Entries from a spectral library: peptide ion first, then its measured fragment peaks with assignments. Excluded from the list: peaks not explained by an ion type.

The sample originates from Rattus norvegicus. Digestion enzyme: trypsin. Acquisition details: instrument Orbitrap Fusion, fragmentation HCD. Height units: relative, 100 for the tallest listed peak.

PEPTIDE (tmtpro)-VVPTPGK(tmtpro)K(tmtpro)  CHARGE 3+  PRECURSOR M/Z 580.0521
> 305.21 | 36 intact tag
> 376.29 | 34 a1
> 404.28 | 100 b1
> 451.32 | 35 y1
> 475.36 | 7 a2
> 503.35 | 58 b2
> 519.35 | 25 y4(2+)
> 587.38 | 4 int. PGK(tmtpro)
> 618.40 | 15 y6(2+)
> 667.94 | 5 y7(2+)
> 701.45 | 8 b4
> 785.48 | 4 int. PTPGK(tmtpro)
> 940.64 | 3 y3
> 1037.70 | 18 y4
> 1235.80 | 8 y6
Match confidence: 98%

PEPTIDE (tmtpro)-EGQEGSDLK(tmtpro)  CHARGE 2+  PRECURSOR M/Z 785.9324
> 305.21 | 62 intact tag
> 406.26 | 26 a1
> 434.26 | 83 b1
> 451.32 | 94 y1
> 491.28 | 14 b2
> 564.40 | 100 y2
> 591.34 | 12 a3
> 619.34 | 46 b3
> 679.43 | 18 y3
> 720.38 | 13 a4
> 748.38 | 52 b4
> 766.46 | 7 y4
> 805.40 | 16 b5
> 823.48 | 27 y5
> 892.43 | 12 b6
> 934.51 | 9 y6-H2O
> 952.52 | 9 y6
> 989.45 | 8 b7-H2O
> 990.44 | 9 b7-NH3
> 1007.46 | 76 b7
> 1092.55 | 11 a8
> 1120.54 | 21 b8
> 1137.60 | 18 y8
Match confidence: 99%

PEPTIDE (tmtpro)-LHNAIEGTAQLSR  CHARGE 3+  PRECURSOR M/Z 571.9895
> 158.09 | 8 y1-NH3
> 175.12 | 11 y1
> 186.09 | 3 int. NA
> 200.10 | 3 int. AQ
> 245.12 | 3 y2-NH3
> 252.11 | 4 int. HN
> 262.15 | 3 y2
> 278.18 | 54 b2(2+)
> 278.66 | 2 y5-H2O(2+)
> 305.21 | 16 intact tag
> 323.15 | 3 int. HNA
> 326.20 | 4 b3-H2O(2+)
> 335.20 | 100 b3(2+)
> 358.21 | 3 y3-NH3
> 361.72 | 2 b4-H2O(2+)
> 370.72 | 36 b4(2+)
> 375.23 | 4 y3
> 390.30 | 20 a1
> 418.30 | 72 b1
> 486.27 | 3 y4-NH3
> 503.29 | 3 y4
> 527.36 | 6 a2
> 555.36 | 22 b2
> 574.33 | 6 y5
> 669.40 | 3 b3
> 675.38 | 4 y6
> 714.39 | 3 y7-H2O
> 732.40 | 26 y7
> 740.44 | 3 b4
> 843.43 | 7 y8-H2O
> 861.44 | 23 y8
> 974.53 | 9 y9
> 1045.56 | 4 y10
Match confidence: 99%